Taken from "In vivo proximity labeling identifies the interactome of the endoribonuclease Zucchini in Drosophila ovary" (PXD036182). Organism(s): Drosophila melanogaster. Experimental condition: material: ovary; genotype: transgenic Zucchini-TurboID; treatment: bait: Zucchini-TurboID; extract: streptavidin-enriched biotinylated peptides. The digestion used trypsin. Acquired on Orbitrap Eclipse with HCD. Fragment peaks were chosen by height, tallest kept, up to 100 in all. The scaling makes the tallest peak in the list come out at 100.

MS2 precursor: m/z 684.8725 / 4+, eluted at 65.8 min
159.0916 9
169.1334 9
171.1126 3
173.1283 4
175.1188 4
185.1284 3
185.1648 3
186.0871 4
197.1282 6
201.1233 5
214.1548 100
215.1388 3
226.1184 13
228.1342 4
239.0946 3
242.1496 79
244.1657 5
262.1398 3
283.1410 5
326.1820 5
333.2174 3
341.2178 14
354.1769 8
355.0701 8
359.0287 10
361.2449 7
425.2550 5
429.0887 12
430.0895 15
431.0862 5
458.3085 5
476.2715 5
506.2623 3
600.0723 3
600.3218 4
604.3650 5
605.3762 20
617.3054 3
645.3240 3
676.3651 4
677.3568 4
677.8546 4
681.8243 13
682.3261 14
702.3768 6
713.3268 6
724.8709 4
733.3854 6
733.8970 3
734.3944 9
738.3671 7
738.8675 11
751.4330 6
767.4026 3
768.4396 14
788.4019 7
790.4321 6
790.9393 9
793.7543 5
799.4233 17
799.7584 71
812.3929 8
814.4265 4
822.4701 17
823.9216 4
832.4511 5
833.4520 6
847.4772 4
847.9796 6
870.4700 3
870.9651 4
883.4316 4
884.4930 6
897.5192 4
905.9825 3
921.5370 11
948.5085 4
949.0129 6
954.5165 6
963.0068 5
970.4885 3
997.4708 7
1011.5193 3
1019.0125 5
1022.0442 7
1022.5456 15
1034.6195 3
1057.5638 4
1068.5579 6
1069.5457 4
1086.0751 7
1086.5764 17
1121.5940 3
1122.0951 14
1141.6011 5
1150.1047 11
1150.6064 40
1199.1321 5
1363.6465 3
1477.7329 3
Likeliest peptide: [Carbamidomethyl]-ALVPGAGAFEVRAYNELVAFKDTIK
Reliability: 70%
Observed mass: 2735.461 Da
What each peak is:
186.0871 internal GAG
214.1548 a2
226.1184 internal PGA
242.1496 b2
283.1410 internal PGAG
341.2178 b3
354.1769 internal PGAGA
361.2449 y3
476.2715 y4
604.3650 y5
751.4330 y6
799.4233 y22³⁺
822.4701 y7
832.4511 y23³⁺
921.5370 y8
948.5085 y16²⁺
949.0129 y16²⁺ isotope
970.4885 b10
1022.0442 y17²⁺
1022.5456 y17²⁺ isotope
1034.6195 y9
1057.5638 y18²⁺
1086.0751 y19²⁺
1086.5764 y19²⁺ isotope
1121.5940 y20²⁺
1122.0951 b21-H2O²⁺
1141.6011 y21-NH3²⁺
1150.1047 y21²⁺